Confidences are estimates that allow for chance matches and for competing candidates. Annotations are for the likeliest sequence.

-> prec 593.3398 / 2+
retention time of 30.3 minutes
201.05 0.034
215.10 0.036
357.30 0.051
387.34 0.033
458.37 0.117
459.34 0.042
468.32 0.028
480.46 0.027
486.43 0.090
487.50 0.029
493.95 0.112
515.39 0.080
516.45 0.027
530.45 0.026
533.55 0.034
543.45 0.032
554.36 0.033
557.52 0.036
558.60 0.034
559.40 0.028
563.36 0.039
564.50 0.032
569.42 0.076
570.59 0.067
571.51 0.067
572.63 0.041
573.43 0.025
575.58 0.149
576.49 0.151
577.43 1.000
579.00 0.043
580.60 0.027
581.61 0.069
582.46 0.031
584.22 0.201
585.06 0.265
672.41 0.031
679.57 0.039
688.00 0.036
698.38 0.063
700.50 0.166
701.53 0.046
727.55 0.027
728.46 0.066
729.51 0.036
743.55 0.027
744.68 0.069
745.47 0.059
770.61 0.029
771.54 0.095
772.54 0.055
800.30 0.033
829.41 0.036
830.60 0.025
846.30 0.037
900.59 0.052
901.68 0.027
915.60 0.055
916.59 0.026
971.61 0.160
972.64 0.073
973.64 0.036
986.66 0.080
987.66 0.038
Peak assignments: y3 at 357.30; a4 at 387.34; y4 at 458.37; y4 13C at 459.34; b5-H2O at 468.32; y9++ or b5 at 486.43; y5-H2O at 569.42; p-H2O++ at 584.22; y6 at 700.50; y6 13C at 701.53; b7 at 728.46; b7 13C at 729.51; y7 at 771.54; y7 13C at 772.54; b8 at 829.41; y8 at 900.59; y8 13C at 901.68; y9 at 971.61; y9 13C at 972.64
Leading candidate: LTAEAIQ(+0.98)TPLK (fairly high)
Modifications: deamidation on Q7
Chemical formula: C53H92N12O18
Precursor mass error: -0.2 ppm
Matched intensity: 31%
Bonds covered: 6 of 10
Protein: Borealin (CDCA8, Q53HL2)
Residues: 99-109
Protein's organism: Homo sapiens
Measured neutral mass: 1184.665 Da
Stretches of unproven order: L1-T2, I6-Q7, P9-K11

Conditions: The sample material stems from Homo sapiens. CARPID: dCasRx-guided biotin ligase labelling of lncRNA-proximal proteins in HEK293T cells, streptavidin enrichment of biotinylated proteins, digestion and quantitative LC-MS/MS. Recorded for this sample: strain: HEK293T; material: cells; treatment: bait: MALAT1-targeting guide RNA; method: CARPID proximity labelling, LC-MS/MS. Proteins were proteolysed with trypsin. Fragment tolerance: 0.5 m/z.